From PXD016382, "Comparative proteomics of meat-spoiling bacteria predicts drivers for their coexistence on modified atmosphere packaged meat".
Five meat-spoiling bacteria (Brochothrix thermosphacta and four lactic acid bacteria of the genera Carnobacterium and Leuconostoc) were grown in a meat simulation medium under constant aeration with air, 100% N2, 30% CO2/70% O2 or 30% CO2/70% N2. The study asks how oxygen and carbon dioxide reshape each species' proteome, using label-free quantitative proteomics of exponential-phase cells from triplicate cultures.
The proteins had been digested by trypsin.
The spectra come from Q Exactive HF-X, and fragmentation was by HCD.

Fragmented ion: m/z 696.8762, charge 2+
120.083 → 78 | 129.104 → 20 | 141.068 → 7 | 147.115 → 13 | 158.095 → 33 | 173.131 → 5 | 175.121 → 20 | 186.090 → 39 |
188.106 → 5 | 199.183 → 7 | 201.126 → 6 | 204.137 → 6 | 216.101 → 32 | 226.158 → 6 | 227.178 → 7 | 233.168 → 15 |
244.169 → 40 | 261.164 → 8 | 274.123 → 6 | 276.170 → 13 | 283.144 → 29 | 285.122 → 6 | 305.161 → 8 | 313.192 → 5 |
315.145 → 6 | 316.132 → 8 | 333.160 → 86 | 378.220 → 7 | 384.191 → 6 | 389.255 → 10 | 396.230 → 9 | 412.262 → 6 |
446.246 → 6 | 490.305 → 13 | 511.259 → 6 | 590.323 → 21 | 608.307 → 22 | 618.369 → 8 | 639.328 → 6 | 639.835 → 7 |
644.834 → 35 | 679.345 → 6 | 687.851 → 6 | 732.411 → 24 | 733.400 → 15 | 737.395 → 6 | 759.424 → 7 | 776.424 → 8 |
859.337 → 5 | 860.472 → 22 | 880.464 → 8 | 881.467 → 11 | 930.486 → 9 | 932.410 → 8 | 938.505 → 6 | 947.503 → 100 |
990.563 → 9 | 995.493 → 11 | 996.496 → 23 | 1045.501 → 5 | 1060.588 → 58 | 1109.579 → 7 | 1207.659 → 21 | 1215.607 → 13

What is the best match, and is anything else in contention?
NAFLSQNQTLTR
Probability correct: 0.99

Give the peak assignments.
120.083 Imm-F, 158.095 a(2), 173.131 internal LS-28, 175.121 y(1), 186.090 b(2), 188.106 internal SQ-28, 201.126 internal LS, 216.101 internal SQ, 233.168 internal FL-28, 261.164 internal FL, 276.170 y(2), 305.161 a(3), 316.132 b(3)-17, 333.160 b(3), 389.255 y(3), 446.246 b(4), 490.305 y(4), 618.369 y(5), 732.411 y(6), 860.472 y(7), 947.503 y(8), 1060.588 y(9), 1207.659 y(10)